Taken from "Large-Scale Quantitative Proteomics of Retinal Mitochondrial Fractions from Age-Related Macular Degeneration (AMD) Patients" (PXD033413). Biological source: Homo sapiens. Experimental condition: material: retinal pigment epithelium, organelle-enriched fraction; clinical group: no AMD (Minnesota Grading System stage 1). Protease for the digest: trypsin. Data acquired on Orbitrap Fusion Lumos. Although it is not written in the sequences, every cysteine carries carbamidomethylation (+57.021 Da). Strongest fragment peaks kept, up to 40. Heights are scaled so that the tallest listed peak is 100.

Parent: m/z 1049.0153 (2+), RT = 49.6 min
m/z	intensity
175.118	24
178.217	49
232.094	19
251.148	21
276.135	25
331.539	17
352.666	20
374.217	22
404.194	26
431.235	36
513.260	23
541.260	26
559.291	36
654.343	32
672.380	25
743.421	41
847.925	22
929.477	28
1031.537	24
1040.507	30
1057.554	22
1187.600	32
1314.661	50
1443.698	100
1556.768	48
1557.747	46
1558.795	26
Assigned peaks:
y1 175.118
internal-HL 251.148
b2 276.135
b3 404.194
y3 431.235
a4 513.260
b4 541.260
y4 559.291
b5 654.343
y5 672.380
y6 743.421
y7 929.477
parent-NH3++ 1040.507
y8 1057.554
y10 1314.661
y11 1443.698
y12 1556.768
Match: FQQHLEQEQWALQQQR
Match probability: 0.99
Mods: none; Theoretical neutral mass: 2096.0188 Da; Explained intensity: 68%; From protein: Centrosomal protein of 131 kDa (CEP131, Q9UPN4); Location: 778-793; Organism: Homo sapiens; Observed mass: 2096.016 Da; Residues the ladder does not order: F1-Q2, Q7-E8